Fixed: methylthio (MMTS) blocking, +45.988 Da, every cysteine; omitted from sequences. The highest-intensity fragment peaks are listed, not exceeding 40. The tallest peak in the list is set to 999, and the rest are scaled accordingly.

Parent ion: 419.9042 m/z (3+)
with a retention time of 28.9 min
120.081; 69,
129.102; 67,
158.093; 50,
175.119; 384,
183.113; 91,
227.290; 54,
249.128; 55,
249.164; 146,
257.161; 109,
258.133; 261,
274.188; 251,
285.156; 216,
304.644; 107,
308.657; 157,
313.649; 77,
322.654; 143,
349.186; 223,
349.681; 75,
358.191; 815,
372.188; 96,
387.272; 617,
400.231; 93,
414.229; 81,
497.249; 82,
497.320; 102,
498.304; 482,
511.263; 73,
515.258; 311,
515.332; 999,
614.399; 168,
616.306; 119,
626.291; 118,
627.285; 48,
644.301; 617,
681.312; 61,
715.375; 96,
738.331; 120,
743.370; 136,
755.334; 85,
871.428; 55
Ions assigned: no assignments
Rank 1: unidentified

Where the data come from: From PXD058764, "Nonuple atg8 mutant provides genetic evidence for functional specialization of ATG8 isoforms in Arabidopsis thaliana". The sample was sourced from Arabidopsis thaliana. Conditions of this sample: strain: Col-0; material: seedlings, 7-day-old; extract: streptavidin pull-down of biotinylated proteins, on-bead trypsin digest. Digestion: trypsin. Instrument used: Orbitrap Exploris 480. Fragmentation used: HCD.